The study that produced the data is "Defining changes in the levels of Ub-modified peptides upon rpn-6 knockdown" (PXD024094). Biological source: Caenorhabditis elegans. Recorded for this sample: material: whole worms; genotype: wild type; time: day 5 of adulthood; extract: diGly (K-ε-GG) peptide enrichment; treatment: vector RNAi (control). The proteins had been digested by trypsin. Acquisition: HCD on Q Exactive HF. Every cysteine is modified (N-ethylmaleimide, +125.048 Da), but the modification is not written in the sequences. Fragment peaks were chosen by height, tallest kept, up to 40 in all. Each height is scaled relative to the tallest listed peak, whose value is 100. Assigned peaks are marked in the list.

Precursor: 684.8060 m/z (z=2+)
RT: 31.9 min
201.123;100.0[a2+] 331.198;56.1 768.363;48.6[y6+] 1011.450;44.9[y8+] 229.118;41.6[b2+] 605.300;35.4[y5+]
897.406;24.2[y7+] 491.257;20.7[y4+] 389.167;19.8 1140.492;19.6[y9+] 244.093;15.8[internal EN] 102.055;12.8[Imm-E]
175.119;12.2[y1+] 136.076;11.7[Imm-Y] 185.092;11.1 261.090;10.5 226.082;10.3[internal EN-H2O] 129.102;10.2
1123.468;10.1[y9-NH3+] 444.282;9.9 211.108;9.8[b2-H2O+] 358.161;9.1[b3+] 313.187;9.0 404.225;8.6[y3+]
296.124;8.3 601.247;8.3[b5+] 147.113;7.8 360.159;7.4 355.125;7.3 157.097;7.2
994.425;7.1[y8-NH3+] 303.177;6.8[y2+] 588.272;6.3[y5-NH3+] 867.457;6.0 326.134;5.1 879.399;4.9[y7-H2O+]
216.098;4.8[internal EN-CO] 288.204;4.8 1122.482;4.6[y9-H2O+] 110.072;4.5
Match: DLENEYNSTQR
Match probability: 0.99
PTMs: none
Formula: C55H85N17O24
Bond coverage: 9 of 10
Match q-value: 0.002
Source protein: Rootletin-like coiled-coil domain-containing protein (lfi-1, A0A5E4LWV7)
Residues whose order the peaks leave open: D1-L2